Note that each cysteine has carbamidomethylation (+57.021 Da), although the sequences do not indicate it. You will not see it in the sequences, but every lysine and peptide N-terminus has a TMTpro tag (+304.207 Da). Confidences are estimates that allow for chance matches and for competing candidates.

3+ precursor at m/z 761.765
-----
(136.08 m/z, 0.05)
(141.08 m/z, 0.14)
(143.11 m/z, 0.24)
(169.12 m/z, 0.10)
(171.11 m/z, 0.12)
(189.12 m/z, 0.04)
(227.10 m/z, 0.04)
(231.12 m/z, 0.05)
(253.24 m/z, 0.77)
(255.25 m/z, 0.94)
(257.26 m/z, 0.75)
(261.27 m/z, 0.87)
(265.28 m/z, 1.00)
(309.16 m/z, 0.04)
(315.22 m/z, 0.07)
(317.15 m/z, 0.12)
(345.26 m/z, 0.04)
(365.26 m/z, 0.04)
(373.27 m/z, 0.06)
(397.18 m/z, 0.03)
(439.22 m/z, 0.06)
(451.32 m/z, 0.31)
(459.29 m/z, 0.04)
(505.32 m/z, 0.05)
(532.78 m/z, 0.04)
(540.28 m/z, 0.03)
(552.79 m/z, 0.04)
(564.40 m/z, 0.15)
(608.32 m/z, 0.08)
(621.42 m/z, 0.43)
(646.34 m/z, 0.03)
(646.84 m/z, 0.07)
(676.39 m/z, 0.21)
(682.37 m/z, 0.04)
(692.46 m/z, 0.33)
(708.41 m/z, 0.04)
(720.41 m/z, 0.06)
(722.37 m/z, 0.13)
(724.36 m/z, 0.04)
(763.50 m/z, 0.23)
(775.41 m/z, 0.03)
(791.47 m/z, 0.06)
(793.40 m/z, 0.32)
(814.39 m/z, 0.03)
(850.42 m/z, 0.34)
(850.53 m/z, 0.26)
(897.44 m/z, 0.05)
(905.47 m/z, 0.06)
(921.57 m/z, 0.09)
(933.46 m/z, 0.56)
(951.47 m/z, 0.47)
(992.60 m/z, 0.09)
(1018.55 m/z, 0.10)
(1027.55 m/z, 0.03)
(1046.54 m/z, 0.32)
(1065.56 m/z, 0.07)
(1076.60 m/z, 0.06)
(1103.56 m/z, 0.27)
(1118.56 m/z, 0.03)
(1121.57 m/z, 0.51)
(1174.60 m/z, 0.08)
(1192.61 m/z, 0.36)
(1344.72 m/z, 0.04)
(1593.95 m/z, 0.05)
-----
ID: SSENAGTLGAVAASAAGLK
Assignment confidence: firm
PTMs: only the fixed ones | Explained intensity: 45% | Bonds covered: 15 of 18 | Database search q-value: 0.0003 | Peptide ends: one end was not made by the enzyme | Residues whose order the peaks leave open: S1-E3, L8-G9
What each peak is:
int(LG): 171.11
y1+: 451.32
y2+: 564.40
b3+: 608.32
y3+: 621.42
y4+: 692.46
b4+: 722.37
y5+: 763.50
b5+: 793.40
b6+: 850.42
y6+: 850.53
y7+: 921.57
b7-H2O+: 933.46
b7+: 951.47
y8+: 992.60
b8-H2O+: 1046.54
b9-H2O+: 1103.56
b9+: 1121.57
b10-H2O+: 1174.60
b10+: 1192.61
b12-H2O+: 1344.72

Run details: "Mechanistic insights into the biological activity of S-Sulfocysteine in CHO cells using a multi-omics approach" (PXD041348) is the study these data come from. In terms of species, the sample is from Cricetulus griseus. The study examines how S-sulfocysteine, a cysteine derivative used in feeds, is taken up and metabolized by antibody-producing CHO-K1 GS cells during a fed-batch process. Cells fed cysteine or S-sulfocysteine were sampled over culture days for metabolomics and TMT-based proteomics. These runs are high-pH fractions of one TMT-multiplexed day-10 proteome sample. The sample: run type: fraction series; strain: CHO-K1 GS; material: cells; extract: tryptic peptides, high pH reversed-phase fraction; fraction: fraction 3. The proteins had been digested by trypsin. The instrument was timsTOF Pro.